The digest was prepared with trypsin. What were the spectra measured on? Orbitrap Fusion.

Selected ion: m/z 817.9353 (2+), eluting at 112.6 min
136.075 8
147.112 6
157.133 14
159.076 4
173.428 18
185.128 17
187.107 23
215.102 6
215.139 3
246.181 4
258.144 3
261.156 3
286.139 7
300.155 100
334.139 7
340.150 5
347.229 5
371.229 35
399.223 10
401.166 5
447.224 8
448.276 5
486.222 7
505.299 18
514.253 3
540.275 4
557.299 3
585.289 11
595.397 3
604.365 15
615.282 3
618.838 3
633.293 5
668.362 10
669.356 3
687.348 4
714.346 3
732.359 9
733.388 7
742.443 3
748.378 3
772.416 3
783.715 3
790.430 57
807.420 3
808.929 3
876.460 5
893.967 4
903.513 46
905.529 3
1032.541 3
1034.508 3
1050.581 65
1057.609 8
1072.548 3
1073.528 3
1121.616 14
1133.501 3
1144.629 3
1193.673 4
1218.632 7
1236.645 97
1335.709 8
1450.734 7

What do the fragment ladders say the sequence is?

For precursor m/z 817.9353 and charge 2+: neutral mass 1633.856 Da.

We read the y series from the C-terminus, starting from water plus a proton (19.018):
y1 147.112: +128.094 = K
y2 246.181: +99.069 = V
y3 347.229: +101.048 = T
y4 448.276: +101.047 = T
y5 505.299: +57.023 = G
y6 604.365: +99.066 = V
y 790.430: +186.065 = possibly W, or A + D, or E + G (order not shown)
y 903.513: +113.083 = L/I
y 1050.581: +147.068 = F
y 1121.616: +71.035 = A
y 1236.645: +115.029 = D
y 1335.709: +99.064 = V
y 1450.734: +115.025 = D
From the end of the y ladder to the whole peptide (MH+): 184.13 = possibly A + L/I (order not shown)

b ladder as read from the N-terminus, with a proton (1.007) as the base:
b2 185.128: +184.121 = possibly A + L/I (order not shown)
b3 300.155: +115.027 = D
b4 399.223: +99.068 = V
b5 514.253: +115.030 = D
b6 585.289: +71.036 = A
b7 732.359: +147.070 = F

What the steps support is (184.121 Da)DVDAFL(186.065 Da)VGTTVK; they leave the rest open. L = Leu or Ile.

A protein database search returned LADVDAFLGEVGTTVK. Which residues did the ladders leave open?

LA accounts for the 184.121 gap (calc. 184.121).
GE accounts for the 186.065 gap (calc. 186.064).
Its calculated mass is 1633.856 Da, and the precursor gives 1633.856.

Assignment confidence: secure
Ion assignments: 147.11 y1+; 157.13 a2+; 159.08 internal-GT; 185.13 b2+; 187.11 internal-DV-CO; 215.10 internal-DV; 246.18 y2+; 258.14 internal-VGT; 286.14 internal-ADV; 300.16 b3+; 334.14 internal-DAF; 347.23 y3+; 371.23 a4+; 399.22 b4+; 401.17 internal-ADVD; 447.22 internal-DAFL; 448.28 y4+; 505.30 y5+; 514.25 b5+; 585.29 b6+; 604.37 y6+; 668.36 y13++; 714.35 b7-H2O+; 732.36 b7+; 772.42 y8-H2O+; 790.43 y8+; 808.93 prec-H2O++; 903.51 y9+; 1050.58 y10+; 1121.62 y11+; 1218.63 y12-H2O+; 1236.65 y12+; 1335.71 y13+; 1450.73 y14+